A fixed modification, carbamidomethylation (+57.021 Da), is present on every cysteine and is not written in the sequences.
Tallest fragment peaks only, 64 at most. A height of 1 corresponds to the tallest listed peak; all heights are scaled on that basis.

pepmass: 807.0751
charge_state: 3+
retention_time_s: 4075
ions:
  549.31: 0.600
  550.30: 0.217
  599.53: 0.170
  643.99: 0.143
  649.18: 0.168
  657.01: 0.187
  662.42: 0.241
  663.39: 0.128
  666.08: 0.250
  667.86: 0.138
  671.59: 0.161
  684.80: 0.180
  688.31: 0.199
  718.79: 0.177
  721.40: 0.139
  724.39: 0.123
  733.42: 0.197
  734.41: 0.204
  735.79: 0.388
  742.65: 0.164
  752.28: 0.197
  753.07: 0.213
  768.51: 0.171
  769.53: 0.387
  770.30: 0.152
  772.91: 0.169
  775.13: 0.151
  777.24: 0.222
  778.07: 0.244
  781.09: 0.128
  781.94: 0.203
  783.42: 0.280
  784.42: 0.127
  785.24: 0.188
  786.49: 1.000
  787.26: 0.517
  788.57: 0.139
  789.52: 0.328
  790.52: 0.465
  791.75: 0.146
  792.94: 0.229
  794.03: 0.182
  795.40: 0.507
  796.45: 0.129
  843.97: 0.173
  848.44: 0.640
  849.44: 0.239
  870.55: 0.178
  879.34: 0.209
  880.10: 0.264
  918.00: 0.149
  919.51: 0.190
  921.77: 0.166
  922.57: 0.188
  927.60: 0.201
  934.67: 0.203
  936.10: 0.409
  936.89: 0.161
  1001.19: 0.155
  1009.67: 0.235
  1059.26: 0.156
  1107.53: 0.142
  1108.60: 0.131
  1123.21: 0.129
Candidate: ELMGPWNKNEISTADAIFVQR
Estimated confidence: 99%
Modified residues: none
Backbone bonds with an ion: 9 of 20
Source protein: Plasminogen activator inhibitor 1 (Serpine1, P22777)
Residues: 104-124
Taxon: Mus musculus
Observed mass: 2418.203 Da
Explained peaks:
549.31,y4
662.42,y5
733.42,y6
848.44,y7
919.51,y8
1107.53,y10
657.01,b11 2+
786.49,b14 2+
843.97,b15 2+
879.34,b16 2+
936.10,b17 2+
1009.67,b18 2+
1059.26,b19 2+
1123.21,b20 2+
550.30,y4 M+1
663.39,y5 M+1
849.44,y7 M+1

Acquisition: The sample was taken from Mus musculus. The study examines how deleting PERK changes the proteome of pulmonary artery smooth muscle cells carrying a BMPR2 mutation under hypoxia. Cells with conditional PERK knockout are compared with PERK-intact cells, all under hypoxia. Peptides were generated by digestion with trypsin. Spectra from Orbitrap Fusion ETD. Fragment masses are of low resolution, good to about 0.5 m/z.